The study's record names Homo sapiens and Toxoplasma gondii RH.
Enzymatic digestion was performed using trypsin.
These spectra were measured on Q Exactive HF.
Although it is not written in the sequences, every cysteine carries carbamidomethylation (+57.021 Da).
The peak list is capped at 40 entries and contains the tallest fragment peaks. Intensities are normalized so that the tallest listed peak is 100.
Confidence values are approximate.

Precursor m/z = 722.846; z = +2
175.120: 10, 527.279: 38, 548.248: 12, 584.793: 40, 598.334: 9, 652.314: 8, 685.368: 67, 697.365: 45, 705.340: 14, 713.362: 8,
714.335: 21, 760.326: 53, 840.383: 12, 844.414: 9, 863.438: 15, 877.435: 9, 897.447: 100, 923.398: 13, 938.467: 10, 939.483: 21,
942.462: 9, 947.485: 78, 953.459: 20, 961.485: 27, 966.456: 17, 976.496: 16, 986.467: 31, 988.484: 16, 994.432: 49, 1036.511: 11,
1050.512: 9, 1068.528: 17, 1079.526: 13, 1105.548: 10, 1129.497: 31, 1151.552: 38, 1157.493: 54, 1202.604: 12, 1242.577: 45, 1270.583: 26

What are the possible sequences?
{"FEDRPDYAYLR": "99%"}

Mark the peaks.
175.120: y1
685.368: y5
897.447: y7
527.279: y8++
584.793: y9++
548.248: b4
760.326: b6
923.398: b7
994.432: b8
1157.493: b9
1270.583: b10
1151.552: y9-NH3
1129.497: a9
1242.577: a10
714.335: p-NH3++

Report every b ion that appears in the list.
b4, b6, b7, b8, b9 and b10.

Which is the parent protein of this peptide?
Casein kinase I (Q6QNM1, Toxoplasma gondii), residues 260 to 270.